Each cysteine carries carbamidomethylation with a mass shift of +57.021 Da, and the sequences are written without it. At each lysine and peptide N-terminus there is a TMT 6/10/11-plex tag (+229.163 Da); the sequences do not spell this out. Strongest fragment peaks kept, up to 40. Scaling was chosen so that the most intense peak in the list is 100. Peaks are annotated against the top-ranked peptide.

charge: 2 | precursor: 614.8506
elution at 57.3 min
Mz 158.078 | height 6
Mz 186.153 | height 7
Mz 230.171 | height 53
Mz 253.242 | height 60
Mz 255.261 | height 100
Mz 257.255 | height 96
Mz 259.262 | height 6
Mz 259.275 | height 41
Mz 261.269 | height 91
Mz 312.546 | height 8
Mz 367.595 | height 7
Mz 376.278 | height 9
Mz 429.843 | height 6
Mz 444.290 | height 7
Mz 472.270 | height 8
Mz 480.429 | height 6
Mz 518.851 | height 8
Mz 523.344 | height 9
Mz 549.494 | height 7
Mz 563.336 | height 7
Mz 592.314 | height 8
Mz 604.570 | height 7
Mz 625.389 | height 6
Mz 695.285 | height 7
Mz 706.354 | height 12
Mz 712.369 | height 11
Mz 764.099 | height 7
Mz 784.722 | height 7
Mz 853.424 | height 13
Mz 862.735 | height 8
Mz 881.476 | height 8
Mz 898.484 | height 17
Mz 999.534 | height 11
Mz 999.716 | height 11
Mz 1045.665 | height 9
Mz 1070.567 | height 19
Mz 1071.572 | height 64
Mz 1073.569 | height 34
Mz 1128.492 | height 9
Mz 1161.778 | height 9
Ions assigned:
  230.171 intact tag
  376.278 y1
  523.344 y2
  592.314 b4
  706.354 b5
  853.424 b6
  898.484 y6
Likeliest peptide: TSSSNFK
Assignment confidence: high
Modifications: only the fixed ones
Calculated mass: 1227.6865 Da
Error: +0.1 ppm
Bond coverage: 4 of 6
Neutral mass: 1227.687 Da
Stretches of unproven order: none

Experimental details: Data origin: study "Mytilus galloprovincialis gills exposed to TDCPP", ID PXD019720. This one is from Mytilus galloprovincialis. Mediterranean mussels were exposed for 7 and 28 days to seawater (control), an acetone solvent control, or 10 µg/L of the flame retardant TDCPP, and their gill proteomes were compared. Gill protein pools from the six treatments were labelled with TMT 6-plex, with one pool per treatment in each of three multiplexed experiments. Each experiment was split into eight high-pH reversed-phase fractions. Conditions of this sample: run type: fraction series; material: gills; mixed conditions: control, solvent control (acetone) and TDCPP 10 µg/L at 7 and 28 days; extract: high pH reversed-phase peptide fraction; fraction: fraction 5. The proteins underwent trypsin digestion. The instrument in this experiment was LTQ Orbitrap Elite.